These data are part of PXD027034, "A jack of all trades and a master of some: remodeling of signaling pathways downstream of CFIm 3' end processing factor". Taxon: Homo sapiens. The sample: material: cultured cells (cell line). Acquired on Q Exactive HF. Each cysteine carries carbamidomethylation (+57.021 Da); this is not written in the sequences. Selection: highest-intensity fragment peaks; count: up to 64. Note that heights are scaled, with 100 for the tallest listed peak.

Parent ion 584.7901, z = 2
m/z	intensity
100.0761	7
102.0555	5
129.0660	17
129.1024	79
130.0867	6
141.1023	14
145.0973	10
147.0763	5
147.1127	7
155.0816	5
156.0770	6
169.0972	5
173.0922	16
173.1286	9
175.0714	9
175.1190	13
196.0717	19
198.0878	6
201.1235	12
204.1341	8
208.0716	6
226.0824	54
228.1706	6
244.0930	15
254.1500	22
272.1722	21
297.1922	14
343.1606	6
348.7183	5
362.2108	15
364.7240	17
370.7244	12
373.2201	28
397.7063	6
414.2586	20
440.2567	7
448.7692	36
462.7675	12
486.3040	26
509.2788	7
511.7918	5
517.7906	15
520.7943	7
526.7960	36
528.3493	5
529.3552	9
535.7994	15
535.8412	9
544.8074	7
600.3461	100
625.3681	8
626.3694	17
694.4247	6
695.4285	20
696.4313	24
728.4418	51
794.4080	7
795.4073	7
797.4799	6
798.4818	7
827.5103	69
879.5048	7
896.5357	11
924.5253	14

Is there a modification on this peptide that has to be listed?
Modified: yes (phosphorylation on S3).

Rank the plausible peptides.
1. SSS(+79.97)VKNITPR, secure

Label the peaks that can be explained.
* 147.0763 = a2
* 175.0714 = b2
* 175.1190 = y1
* 228.1706 = VK internal
* 244.0930 = b3-H3PO4
* 272.1722 = y2
* 343.1606 = b4-H3PO4
* 364.7240 = y6^2
* 373.2201 = y3
* 414.2586 = y7^2
* 448.7692 = y8-H3PO4^2
* 486.3040 = y4
* 535.7994 = precursor-H3PO4^2
* 600.3461 = y5
* 728.4418 = y6
* 827.5103 = y7
* 896.5357 = y8-H3PO4

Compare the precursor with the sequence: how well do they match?
That is an error of +0.6 ppm, since the calculated m/z is 584.7897.